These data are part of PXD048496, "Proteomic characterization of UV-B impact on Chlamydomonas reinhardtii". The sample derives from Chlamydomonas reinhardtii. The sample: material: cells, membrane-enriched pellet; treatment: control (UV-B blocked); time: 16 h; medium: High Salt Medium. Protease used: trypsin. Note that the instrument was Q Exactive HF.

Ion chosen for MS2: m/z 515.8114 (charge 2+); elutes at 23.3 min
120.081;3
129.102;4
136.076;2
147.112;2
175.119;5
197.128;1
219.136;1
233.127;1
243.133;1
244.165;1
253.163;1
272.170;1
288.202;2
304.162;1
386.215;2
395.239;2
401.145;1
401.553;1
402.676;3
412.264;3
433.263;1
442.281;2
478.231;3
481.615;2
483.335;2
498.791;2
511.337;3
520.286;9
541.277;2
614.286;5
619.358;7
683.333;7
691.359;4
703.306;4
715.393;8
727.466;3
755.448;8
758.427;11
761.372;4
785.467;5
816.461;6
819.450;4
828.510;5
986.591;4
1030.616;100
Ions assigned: 175.119: y1 +R; 520.286: y4 +PFT; 619.358: y5 +V; 412.264: b4; 511.337: b5 +V; 755.448: b7 +PF; 758.427: y6-NH3; 395.239: b4-NH3; 483.335: a5; 1030.616: parent; 120.081: immonium F
Likeliest peptide: AAIRVPFTR
Probability correct: 98%
Runners-up: none close
Modifications: none; Chemical formula: C47H79N15O11; Calculated monoisotopic mass: 1029.6083 Da; Bonds covered: 4 of 8; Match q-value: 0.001; Protein's organism: Chlamydomonas reinhardtii